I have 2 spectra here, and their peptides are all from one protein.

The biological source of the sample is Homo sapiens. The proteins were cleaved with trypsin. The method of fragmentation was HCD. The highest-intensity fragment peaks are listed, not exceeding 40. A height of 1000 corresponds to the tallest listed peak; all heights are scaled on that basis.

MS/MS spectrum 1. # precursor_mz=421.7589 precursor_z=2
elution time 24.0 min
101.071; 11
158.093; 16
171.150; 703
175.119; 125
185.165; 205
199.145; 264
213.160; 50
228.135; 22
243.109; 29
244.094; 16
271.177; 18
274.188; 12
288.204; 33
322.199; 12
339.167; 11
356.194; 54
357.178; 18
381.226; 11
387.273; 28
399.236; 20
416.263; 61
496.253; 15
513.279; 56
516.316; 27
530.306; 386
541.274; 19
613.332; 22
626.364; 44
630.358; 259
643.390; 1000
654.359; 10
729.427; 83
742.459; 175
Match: IVNELVR
Posterior probability: 99%
Could also be: -
Annotated peaks:
y1	175.119
y2	274.188
y3	387.273
y4	516.316
y5	630.358
y6	729.427
b2	213.160
y1-17	158.093
y5-17	613.332
a2	185.165
internal-NEL-18	339.167
internal-NEL	357.178

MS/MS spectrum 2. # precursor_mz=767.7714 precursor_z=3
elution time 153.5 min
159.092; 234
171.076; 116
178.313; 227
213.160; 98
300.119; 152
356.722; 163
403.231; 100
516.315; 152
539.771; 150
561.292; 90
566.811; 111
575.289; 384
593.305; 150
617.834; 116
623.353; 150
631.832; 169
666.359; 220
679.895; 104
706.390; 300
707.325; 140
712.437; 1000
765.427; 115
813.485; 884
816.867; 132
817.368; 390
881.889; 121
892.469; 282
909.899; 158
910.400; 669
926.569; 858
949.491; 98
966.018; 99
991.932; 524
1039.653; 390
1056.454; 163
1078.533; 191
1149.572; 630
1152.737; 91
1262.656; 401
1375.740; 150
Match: VDHQLLWGEALLITPVLQAGK
Posterior probability: 99%
Could also be: -
Annotated peaks:
y4	403.231
y5	516.315
y7	712.437
y7^2+	356.722
y8	813.485
y9	926.569
y10	1039.653
y11	1152.737
b5	593.305
b6	706.390
b7	892.469
b8	949.491
b9	1078.533
b9^2+	539.771
b10	1149.572
b10^2+	575.289
b11	1262.656
b11^2+	631.832
b12	1375.740
internal-VL	213.160
imm W	159.092

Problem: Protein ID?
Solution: Lysosomal alpha-glucosidase (GAA, P10253).

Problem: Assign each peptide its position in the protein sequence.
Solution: VDHQLLWGEALLITPVLQAGK (740-760), IVNELVR (885-891).

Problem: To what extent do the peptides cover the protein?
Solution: The covered part amounts to 28 of 952 residues (3%).